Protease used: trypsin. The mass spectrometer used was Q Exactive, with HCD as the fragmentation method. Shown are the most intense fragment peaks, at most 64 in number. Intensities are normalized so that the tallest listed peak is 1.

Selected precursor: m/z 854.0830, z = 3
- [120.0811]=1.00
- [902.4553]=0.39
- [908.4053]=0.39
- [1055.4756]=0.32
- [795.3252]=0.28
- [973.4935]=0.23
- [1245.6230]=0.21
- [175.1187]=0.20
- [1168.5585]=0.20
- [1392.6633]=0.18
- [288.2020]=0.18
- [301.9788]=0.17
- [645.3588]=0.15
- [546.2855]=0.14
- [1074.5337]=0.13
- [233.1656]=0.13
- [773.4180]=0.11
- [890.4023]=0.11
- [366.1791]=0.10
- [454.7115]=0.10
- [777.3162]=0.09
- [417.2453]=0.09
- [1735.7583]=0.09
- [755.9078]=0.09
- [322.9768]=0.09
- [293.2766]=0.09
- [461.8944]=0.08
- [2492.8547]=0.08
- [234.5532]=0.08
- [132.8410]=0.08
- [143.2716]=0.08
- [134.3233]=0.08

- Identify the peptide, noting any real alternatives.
  EHVGEENIFIFGNTAEQVEELR (confident, 99%)

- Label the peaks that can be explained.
  175.1187 y1; 288.2020 y2; 417.2453 y3; 546.2855 y4; 645.3588 y5; 773.4180 y6; 902.4553 y7; 973.4935 y8; 1074.5337 y9; 1245.6230 y11; 1392.6633 y12; 366.1791 b3; 795.3252 b7; 908.4053 b8; 454.7115 b8(2+); 1055.4756 b9; 1168.5585 b10; 777.3162 b7-H2O; 890.4023 b8-H2O; 120.0811 immonium F

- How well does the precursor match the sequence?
  The deviation from the calculated m/z of 854.0820 is +1.2 ppm.

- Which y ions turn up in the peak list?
  y1, y2, y3, y4, y5, y6, y7, y8, y9, y11 and y12.

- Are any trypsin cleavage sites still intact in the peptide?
  Zero.